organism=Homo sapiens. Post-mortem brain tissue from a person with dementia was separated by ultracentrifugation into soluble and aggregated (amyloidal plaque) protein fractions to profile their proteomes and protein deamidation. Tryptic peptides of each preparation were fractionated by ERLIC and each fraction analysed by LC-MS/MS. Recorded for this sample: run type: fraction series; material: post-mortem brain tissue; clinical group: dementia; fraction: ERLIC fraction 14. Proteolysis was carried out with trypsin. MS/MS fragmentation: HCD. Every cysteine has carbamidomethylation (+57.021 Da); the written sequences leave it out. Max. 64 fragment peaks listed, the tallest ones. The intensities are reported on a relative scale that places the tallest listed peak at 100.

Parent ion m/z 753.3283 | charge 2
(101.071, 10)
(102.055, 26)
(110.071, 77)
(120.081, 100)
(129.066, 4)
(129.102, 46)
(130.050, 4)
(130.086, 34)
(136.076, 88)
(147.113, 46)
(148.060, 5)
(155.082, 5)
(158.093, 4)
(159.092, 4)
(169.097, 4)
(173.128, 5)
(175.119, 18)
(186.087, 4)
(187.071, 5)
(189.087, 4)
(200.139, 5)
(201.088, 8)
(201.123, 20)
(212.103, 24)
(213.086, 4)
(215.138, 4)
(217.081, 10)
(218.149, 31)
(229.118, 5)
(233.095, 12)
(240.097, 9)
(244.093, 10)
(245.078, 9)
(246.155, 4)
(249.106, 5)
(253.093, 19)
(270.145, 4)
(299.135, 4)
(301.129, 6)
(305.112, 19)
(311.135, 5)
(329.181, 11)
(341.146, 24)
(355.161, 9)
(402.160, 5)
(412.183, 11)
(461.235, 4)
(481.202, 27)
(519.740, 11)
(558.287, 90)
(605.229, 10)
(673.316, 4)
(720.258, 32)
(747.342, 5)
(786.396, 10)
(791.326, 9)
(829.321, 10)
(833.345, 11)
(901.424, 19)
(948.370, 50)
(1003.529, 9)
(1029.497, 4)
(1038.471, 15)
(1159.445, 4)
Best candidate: [Acetyl]-DFYHDLDPNEAK, 0.99
Elemental formula: C67H92N16O24 | Matched intensity: 82% | From protein: Heat shock 70 kDa protein 12A (HSPA12A, O43301) | Species: Homo sapiens | Observed mass: 1504.642 Da
What each peak is: {"imm. E": 102.055, "imm. H": 110.071, "imm. F": 120.081, "y1-H2O": 129.102, "a1": 130.050, "y1-NH3": 130.086, "imm. Y": 136.076, "y1": 147.113, "y2-H2O": 200.139, "int EA": 201.088, "y2-NH3": 201.123, "int PN": 212.103, "int DP": 213.086, "y2": 218.149, "int DL": 229.118, "int NE": 244.093, "int HD": 253.093, "int YH": 301.129, "b2": 305.112, "y3-H2O": 329.181, "int PNE": 341.146, "int PNEA": 412.183, "y4": 461.235, "int HDLD": 481.202, "y9 2+": 519.740, "y5": 558.287, "b4": 605.229, "y6": 673.316, "b5": 720.258, "y7": 786.396, "b6": 833.345, "y8": 901.424, "b7": 948.370, "y9": 1038.471}